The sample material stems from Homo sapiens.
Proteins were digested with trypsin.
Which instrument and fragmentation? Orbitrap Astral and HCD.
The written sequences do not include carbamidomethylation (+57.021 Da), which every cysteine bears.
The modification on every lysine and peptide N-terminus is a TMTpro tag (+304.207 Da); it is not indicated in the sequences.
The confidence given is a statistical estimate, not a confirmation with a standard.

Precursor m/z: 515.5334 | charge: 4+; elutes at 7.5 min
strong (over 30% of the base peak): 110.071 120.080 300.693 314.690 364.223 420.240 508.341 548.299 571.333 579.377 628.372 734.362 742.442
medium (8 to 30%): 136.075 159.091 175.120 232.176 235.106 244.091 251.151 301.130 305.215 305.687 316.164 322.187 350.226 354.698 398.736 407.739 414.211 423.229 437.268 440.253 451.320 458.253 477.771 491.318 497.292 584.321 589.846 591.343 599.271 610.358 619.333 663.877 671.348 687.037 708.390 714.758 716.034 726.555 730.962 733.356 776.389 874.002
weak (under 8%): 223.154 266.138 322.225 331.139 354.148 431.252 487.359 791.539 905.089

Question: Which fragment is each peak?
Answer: 110.071 Imm-H, 548.299 b2, 120.080 Imm-F, 420.240 b1, 742.442 y4, 579.377 y3, 734.362 b4, 508.341 y2, 491.318 y2-NH3, 414.211 internal LHY, 619.333 b3, 440.253 y5^2, 776.389 b11^2, 235.106 internal FS, 301.130 internal HY, 451.320 y1, 136.075 Imm-Y, 251.151 internal LH, 305.215 cleaved tag, 589.846 y8^2, 591.343 a3, 687.037 p^3, 223.154 internal LH-CO

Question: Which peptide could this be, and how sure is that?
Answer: {"DQADFSVLHYAGK": "secure, 99%"}

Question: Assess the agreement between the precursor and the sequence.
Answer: The error is +0.7 ppm, given a calculated m/z of 515.5331.

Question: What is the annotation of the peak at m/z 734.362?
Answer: The peak at m/z 734.362 is the ion b4, which here means the first 4 residues (DQAD), charge 1+.

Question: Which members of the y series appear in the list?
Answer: y1, y2, y3, y4, y5 and y8.